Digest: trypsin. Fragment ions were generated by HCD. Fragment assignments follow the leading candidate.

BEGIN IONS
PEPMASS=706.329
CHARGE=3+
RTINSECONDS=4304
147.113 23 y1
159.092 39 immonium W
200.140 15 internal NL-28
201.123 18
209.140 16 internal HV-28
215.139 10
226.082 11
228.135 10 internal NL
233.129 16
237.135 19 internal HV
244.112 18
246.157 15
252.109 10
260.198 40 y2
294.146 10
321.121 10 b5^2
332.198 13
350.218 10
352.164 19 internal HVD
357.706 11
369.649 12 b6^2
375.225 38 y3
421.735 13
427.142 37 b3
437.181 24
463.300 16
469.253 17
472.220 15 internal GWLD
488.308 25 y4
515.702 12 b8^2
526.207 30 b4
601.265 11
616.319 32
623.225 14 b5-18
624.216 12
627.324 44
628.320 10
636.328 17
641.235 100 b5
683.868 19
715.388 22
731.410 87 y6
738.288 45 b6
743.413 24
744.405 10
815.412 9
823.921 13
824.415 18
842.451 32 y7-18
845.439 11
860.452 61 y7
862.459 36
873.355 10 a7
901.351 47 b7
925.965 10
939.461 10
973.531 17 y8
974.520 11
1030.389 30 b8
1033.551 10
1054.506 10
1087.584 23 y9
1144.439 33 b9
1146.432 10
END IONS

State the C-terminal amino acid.
That is lysine (K).

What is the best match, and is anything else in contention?
C(+57.02)EHVDPYENLEGWLDLK, probability 0.99

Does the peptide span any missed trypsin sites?
Zero missed sites.

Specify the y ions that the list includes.
y1, y2, y3, y4, y6, y7, y8 and y9.